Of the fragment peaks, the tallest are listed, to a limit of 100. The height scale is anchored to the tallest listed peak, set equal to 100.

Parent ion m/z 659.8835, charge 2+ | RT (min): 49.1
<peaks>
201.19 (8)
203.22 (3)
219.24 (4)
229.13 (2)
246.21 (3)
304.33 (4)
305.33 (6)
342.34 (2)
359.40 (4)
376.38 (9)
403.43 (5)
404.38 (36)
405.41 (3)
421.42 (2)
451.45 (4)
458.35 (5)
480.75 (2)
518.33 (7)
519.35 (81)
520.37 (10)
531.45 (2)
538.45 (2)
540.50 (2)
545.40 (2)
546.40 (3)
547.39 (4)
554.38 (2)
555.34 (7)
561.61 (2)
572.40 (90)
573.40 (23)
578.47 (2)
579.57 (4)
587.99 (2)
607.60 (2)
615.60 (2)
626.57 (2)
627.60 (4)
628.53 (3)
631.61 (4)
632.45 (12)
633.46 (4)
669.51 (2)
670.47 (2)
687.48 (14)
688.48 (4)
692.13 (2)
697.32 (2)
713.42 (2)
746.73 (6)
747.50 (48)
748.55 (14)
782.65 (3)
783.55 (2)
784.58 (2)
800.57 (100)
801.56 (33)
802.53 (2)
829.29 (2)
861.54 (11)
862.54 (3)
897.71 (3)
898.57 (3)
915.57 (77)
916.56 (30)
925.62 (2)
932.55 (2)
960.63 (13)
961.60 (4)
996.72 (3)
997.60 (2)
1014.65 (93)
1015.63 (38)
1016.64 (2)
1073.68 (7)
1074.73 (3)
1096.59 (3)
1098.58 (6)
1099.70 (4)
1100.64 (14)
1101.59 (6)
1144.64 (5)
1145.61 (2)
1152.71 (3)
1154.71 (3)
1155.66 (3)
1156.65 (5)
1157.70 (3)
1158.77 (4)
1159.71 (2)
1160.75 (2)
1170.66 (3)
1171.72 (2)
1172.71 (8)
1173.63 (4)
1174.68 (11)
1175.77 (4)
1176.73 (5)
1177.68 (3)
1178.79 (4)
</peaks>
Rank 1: [+304.2054]-VDLDNVLAR 99%
Calculated monoisotopic mass: 1317.7559 Da
Error: -2.6 ppm
Share of listed intensity explained: 63%
Bonds covered: 8 of 8
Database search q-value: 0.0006
Observed mass: 1317.752 Da
Peak labels: 246.21 [y2], 342.34 [y3-17], 359.40 [y3], 376.38 [a1], 404.38 [b1], 405.41 [b1 isotope], 519.35 [b2], 520.37 [b2 isotope], 572.40 [y5], 573.40 [y5 isotope], 632.45 [b3], 633.46 [b3 isotope], 670.47 [y6-17], 687.48 [y6], 688.48 [y6 isotope], 747.50 [b4], 748.55 [b4 isotope], 800.57 [y7], 801.56 [y7 isotope], 861.54 [b5], 862.54 [b5 isotope], 915.57 [y8], 916.56 [y8 isotope], 960.63 [b6], 961.60 [b6 isotope], 1073.68 [b7], 1074.73 [b7 isotope], 1144.64 [b8], 1145.61 [b8 isotope]

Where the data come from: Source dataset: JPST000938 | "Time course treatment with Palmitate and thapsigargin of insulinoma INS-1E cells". Sample: Rattus rattus. Digestion protease: trypsin. For these measurements the instrument was LTQ Orbitrap Velos and fragmentation was done by CID. Fragment m/z values are accurate only to about 0.5.